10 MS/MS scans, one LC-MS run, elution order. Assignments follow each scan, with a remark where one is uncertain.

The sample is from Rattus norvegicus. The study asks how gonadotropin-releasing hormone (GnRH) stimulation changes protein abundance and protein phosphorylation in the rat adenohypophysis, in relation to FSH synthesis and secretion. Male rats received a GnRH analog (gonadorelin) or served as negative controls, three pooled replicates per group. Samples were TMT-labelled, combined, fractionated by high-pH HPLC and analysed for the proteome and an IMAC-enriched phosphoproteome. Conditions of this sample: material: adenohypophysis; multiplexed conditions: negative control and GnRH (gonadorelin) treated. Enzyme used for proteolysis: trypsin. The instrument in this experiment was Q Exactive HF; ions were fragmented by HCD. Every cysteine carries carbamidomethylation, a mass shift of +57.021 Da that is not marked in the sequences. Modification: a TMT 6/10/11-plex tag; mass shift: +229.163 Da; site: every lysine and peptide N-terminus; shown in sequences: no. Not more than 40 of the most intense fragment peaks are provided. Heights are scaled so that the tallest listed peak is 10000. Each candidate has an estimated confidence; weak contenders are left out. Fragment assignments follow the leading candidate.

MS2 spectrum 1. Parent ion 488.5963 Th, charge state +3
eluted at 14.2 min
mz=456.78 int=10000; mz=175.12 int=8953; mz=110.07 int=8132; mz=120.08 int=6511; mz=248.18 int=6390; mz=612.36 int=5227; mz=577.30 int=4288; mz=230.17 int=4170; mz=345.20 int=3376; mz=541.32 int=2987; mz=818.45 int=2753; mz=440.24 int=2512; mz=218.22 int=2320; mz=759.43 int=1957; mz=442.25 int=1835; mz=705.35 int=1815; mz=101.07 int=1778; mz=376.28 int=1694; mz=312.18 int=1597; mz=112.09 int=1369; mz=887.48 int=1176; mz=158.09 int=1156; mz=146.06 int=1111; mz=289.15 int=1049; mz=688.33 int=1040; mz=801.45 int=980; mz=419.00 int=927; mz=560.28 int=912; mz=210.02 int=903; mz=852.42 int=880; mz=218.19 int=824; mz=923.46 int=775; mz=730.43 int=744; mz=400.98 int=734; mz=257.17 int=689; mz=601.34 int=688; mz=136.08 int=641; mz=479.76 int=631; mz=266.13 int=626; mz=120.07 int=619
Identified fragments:
* 175.12 = y1
* 312.18 = y2
* 440.24 = y3
* 577.30 = y4
* 289.15 = y4 2+
* 705.35 = y5
* 852.42 = y6
* 923.46 = y7
* 345.20 = b1
* 442.25 = b2
* 541.32 = b3
* 612.36 = b4
* 759.43 = b5
* 887.48 = b6
* 158.09 = y1-NH3
* 560.28 = y4-NH3
* 688.33 = y5-NH3
* 266.13 = int QH
* 101.07 = imm Q
* 110.07 = imm H
* 112.09 = imm R-NH3
* 120.08 = imm F
* 230.17 = cleaved tag
Candidate peptides:
- DPVAFQHQHR	0.99
Bonds covered: 9 of 9 | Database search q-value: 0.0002

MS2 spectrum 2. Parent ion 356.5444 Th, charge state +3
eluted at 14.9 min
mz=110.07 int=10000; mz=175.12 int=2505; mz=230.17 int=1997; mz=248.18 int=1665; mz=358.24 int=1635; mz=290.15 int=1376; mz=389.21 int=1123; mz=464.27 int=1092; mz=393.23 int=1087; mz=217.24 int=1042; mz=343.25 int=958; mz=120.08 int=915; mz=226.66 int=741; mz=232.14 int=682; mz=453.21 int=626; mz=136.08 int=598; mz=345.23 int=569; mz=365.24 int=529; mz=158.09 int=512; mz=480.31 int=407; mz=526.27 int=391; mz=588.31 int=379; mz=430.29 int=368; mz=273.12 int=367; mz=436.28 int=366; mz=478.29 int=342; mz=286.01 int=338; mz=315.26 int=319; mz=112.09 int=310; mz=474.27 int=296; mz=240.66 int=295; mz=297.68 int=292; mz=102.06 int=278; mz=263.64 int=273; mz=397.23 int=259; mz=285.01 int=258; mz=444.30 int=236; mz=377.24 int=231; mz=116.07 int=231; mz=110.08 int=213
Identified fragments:
* 175.12 = y1
* 232.14 = y2
* 345.23 = y3
* 474.27 = y4
* 588.31 = y5
* 343.25 = b1
* 480.31 = b2
* 240.66 = b2 2+
* 297.68 = b3 2+
* 158.09 = y1-NH3
* 315.26 = a1
* 102.06 = imm E
* 110.07 = imm H
* 112.09 = imm R-NH3
* 230.17 = cleaved tag
Candidate peptides:
- LHNELGR	0.99
Bonds covered: 6 of 6 | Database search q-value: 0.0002

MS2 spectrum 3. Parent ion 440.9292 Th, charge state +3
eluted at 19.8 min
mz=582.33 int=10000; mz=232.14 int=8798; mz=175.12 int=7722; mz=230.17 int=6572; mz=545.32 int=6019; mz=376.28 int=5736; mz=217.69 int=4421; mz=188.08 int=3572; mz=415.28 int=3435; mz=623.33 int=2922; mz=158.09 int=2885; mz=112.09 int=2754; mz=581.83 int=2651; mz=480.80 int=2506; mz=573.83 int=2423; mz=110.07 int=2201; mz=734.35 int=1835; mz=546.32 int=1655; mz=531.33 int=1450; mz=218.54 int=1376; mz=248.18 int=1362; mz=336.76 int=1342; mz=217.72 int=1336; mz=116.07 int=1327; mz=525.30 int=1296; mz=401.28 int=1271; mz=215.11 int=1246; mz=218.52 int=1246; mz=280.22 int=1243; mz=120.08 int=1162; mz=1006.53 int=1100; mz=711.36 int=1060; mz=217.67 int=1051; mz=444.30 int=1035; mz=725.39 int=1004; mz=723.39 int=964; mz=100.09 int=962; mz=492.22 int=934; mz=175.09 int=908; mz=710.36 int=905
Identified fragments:
* 175.12 = y1
* 232.14 = y2
* 492.22 = y4
* 734.35 = y6
* 415.28 = b3 2+
* 480.80 = b4 2+
* 545.32 = b5 2+
* 158.09 = y1-NH3
* 215.11 = y2-NH3
* 112.09 = imm R-NH3
* 230.17 = cleaved tag
Candidate peptides:
- KLEMEGR	0.99
Bonds covered: 5 of 6 | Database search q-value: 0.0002

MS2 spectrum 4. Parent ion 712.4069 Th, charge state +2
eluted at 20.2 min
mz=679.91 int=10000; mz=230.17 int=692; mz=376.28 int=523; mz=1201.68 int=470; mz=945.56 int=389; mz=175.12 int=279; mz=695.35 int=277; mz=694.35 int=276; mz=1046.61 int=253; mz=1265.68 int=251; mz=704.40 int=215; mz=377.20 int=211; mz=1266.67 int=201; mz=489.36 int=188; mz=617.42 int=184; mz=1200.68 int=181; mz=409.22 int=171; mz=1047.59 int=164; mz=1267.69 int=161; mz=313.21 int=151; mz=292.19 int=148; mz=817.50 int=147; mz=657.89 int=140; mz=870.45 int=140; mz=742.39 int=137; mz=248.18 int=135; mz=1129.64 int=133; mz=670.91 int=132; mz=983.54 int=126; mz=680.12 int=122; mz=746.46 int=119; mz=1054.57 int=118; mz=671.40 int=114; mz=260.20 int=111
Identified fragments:
* 376.28 = y1
* 1047.59 = y7
* 377.20 = b1
* 230.17 = cleaved tag
Candidate peptides:
- M(ox)TGRDIEK	0.55
- M(ox)AAAESQLK selected as M+1	0.10
- something unlisted	0.35

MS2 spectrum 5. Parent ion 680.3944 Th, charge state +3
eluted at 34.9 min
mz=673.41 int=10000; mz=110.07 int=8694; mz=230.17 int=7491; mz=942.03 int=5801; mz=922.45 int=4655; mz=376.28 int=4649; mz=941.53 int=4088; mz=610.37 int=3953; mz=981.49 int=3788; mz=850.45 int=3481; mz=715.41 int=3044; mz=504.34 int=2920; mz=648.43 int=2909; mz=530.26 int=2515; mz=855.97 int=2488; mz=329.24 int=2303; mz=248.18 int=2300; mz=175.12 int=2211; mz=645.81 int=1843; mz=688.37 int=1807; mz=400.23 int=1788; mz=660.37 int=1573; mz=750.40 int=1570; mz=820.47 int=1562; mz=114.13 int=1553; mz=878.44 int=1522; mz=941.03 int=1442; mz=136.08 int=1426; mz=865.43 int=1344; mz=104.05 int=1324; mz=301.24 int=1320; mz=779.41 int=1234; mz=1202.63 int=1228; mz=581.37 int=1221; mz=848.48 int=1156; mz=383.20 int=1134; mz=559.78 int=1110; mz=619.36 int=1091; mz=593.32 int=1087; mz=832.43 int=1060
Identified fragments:
* 175.12 = y1
* 400.23 = y4
* 610.37 = y6
* 581.37 = y9 2+
* 855.97 = y14 2+
* 329.24 = b1
* 878.44 = b6
* 820.47 = b11 2+
* 383.20 = y4-NH3
* 301.24 = a1
* 230.17 = cleaved tag
Candidate peptides:
- VFQGCGPPKPLPAGR	0.90
Bonds covered: 5 of 14 | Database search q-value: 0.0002

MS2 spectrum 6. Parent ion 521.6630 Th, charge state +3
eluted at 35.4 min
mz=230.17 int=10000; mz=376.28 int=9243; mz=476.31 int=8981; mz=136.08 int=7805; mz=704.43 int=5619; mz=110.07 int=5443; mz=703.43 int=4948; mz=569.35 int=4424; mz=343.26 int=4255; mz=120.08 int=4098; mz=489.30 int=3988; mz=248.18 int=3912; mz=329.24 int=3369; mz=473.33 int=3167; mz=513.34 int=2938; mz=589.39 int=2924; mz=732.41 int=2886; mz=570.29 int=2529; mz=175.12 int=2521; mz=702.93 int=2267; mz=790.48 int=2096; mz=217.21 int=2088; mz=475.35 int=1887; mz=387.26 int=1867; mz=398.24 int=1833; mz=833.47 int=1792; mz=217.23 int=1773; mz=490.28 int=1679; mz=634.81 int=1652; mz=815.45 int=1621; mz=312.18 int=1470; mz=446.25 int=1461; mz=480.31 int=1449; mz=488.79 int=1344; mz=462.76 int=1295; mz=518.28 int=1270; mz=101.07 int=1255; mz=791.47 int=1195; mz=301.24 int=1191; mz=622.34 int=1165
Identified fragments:
* 376.28 = y1
* 475.35 = y2
* 790.48 = y5
* 387.26 = b2 2+
* 230.17 = cleaved tag
Candidate peptides:
- WKPMSVK	0.90
Bonds covered: 3 of 6 | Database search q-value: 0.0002

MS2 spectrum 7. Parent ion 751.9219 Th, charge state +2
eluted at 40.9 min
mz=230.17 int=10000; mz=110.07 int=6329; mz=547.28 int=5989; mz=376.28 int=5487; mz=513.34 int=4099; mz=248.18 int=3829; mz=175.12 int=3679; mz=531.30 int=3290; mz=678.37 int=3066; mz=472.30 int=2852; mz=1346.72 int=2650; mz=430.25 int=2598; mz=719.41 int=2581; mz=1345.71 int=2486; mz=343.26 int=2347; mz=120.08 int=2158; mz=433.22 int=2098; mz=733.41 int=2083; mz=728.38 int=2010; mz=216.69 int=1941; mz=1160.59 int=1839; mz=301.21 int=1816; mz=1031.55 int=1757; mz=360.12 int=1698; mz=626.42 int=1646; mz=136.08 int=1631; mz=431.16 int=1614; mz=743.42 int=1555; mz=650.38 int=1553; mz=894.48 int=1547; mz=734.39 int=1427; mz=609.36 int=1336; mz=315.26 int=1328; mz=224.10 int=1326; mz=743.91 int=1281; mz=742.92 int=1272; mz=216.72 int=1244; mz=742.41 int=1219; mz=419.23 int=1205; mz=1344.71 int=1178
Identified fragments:
* 175.12 = y1
* 894.48 = y7
* 1031.55 = y8
* 1160.59 = y9
* 343.26 = b1
* 472.30 = b2
* 609.36 = b3
* 315.26 = a1
* 742.92 = parent-H2O 2+
* 110.07 = imm H
* 136.08 = imm Y
* 230.17 = cleaved tag
* 743.42 = parent-H2O 2+ isotope
Candidate peptides:
- LEHWYVTGLR	0.90
Bonds covered: 4 of 9 | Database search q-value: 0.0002

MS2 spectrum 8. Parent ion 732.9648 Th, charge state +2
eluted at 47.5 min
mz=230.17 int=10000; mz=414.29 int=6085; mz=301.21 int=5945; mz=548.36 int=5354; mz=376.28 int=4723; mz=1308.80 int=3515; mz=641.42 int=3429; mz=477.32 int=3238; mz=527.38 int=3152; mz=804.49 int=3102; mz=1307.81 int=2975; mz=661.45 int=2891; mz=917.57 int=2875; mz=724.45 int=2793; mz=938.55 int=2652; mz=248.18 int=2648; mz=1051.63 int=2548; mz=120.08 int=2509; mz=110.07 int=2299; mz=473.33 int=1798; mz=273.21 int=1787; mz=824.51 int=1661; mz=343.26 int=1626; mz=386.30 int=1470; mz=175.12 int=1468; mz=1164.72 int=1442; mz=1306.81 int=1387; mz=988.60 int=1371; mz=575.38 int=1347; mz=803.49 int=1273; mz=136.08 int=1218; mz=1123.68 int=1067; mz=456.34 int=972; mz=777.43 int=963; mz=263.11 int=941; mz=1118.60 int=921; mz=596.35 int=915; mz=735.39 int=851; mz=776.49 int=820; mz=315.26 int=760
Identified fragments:
* 376.28 = y1
* 477.32 = y2
* 548.36 = y3
* 661.45 = y4
* 824.51 = y5
* 938.55 = y6
* 1051.63 = y7
* 1164.72 = y8
* 301.21 = b1
* 414.29 = b2
* 527.38 = b3
* 641.42 = b4
* 804.49 = b5
* 917.57 = b6
* 988.60 = b7
* 273.21 = a1
* 386.30 = a2
* 776.49 = a5
* 724.45 = parent-NH3 2+
* 136.08 = imm Y
* 230.17 = cleaved tag
Candidate peptides:
- AILNYIATK	0.99
Bonds covered: 8 of 8 | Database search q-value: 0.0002

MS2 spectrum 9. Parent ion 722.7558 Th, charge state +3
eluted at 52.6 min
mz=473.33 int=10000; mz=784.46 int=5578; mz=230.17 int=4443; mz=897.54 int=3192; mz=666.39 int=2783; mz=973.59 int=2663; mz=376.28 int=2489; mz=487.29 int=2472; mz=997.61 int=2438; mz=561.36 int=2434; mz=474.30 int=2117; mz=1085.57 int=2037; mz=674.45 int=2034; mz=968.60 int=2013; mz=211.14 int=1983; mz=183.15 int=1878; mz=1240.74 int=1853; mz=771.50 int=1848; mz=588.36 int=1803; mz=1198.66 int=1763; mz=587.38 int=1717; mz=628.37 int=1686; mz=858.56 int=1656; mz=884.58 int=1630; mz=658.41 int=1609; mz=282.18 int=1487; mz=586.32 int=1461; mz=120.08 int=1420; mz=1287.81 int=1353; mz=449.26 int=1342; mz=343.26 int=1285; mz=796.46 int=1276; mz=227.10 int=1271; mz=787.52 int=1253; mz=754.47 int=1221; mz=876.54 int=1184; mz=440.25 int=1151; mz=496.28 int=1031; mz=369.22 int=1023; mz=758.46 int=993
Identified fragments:
* 376.28 = y1
* 473.33 = y2
* 588.36 = y3
* 758.46 = y5
* 968.60 = y7
* 586.32 = b4
* 796.46 = b6
* 1085.57 = b9
* 1198.66 = b10
* 282.18 = int PLA
* 496.28 = int PLAVD
* 230.17 = cleaved tag
Candidate peptides:
- APMGPLTMGLPLAVDPK	0.99
Bonds covered: 8 of 16 | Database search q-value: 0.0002

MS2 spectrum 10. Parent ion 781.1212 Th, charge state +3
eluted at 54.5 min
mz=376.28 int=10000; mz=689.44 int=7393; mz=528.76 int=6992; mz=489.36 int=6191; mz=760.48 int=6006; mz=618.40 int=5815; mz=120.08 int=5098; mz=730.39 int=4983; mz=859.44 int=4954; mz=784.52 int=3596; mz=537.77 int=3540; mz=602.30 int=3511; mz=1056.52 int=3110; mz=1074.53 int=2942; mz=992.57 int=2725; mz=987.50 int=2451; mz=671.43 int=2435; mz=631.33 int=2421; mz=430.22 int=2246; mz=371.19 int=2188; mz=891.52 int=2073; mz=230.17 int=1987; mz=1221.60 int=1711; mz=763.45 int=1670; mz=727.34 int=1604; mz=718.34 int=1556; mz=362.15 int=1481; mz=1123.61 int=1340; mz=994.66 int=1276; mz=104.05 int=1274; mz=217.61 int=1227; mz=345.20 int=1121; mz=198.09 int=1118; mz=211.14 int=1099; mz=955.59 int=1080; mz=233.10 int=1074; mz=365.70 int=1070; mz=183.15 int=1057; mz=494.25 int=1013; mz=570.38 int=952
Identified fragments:
* 671.43 = b5
* 784.52 = b6
* 994.66 = b8
* 104.05 = imm M
* 230.17 = cleaved tag
Candidate peptides:
- LLGASLPLLSDEQLQLVM(ox)R	0.60
- something unlisted	0.40